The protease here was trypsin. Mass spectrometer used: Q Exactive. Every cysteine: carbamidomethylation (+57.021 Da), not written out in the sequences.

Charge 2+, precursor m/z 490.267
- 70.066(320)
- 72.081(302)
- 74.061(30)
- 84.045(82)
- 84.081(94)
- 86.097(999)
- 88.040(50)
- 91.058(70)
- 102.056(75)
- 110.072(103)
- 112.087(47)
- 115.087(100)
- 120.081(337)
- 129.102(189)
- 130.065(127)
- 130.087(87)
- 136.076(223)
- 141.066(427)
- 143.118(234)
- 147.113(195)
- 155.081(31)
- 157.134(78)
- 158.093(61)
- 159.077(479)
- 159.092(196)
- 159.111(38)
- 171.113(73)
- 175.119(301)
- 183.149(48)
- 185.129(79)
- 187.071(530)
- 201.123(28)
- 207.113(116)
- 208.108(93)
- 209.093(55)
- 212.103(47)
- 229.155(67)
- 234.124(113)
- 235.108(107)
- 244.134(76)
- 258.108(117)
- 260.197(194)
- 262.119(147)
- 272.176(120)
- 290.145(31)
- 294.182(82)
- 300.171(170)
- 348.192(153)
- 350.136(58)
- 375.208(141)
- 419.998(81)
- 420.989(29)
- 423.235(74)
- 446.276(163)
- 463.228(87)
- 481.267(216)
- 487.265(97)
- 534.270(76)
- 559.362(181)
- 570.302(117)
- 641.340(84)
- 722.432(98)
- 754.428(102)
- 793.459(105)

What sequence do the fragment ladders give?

The neutral mass is 978.519 Da for the 2+ precursor at m/z 490.267.

The y ions, taken from the C-terminus, build up from water plus a proton (19.018):
y1 147.113: +128.095 = K
y2 260.197: +113.084 = L/I
y3 446.276: +186.079 = W
y4 559.362: +113.086 = L/I
y6 793.459: +234.097 = tentatively A + Y, or F + S, or H + P, order unknown
From the final y ion to the full peptide (MH+): 186.07 = tentatively W, or A + D, or E + G, order unknown

From a start of one proton (1.007), the b ions read from the N-terminal end:
b(n) 187.071: +186.064 = tentatively W, or A + D, or E + G, order unknown
b(n) 258.108: +71.037 = A

The complement of y 559.362 lies 163.06 from b 258.108: Y

Partial sequence: [gap 186.064]AYLWLK. Any L could be I.

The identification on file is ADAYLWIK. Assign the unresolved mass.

- AD: calculated 186.064, observed 186.064
Total: 978.517 Da calculated, 978.519 Da from the precursor.

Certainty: 99%
Explained peaks: 84.081 -> K-NH3 immonium, 86.097 -> L/I immonium, 88.040 -> D immonium, 129.102 -> y1-H2O, 130.087 -> y1-NH3, 136.076 -> Y immonium, 147.113 -> y1, 159.077 -> a2, 159.092 -> W immonium, 187.071 -> b2, 207.113 -> int. AY-CO, 235.108 -> int. AY, 258.108 -> b3, 260.197 -> y2, 272.176 -> int. LW-CO, 300.171 -> int. LW, 348.192 -> int. AYL, 350.136 -> int. DAY, 446.276 -> y3, 534.270 -> int. AYLW, 559.362 -> y4, 793.459 -> y6